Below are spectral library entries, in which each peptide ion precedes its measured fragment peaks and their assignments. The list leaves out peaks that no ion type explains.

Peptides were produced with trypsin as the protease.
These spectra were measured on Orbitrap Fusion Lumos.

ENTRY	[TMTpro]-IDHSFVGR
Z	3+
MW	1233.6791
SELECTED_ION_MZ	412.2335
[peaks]
110.07[1000] "Imm-H"
232.14[323] "y2"
305.22[569] "cleaved tag"
478.28[363] "y4"
533.33[977] "b2"
565.31[734] "y5"
817.39[288] "y7"
Certainty: firm

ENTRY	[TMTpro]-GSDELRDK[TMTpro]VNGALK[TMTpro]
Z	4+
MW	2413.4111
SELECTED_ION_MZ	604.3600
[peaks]
305.21[441] "cleaved tag"
451.32[939] "y1"
539.28[306] "b7^2+"
564.29[772] "b3"
564.40[395] "y2"
574.70[1000] "y10^3+"
600.10[213] "parent-NH3^4+"
692.46[222] "y4"
693.34[878] "b4"
746.42[912] "b8-H2O^2+"
806.42[92] "b5"
806.51[246] "y5"
890.50[111] "b11^2+"
Certainty: firm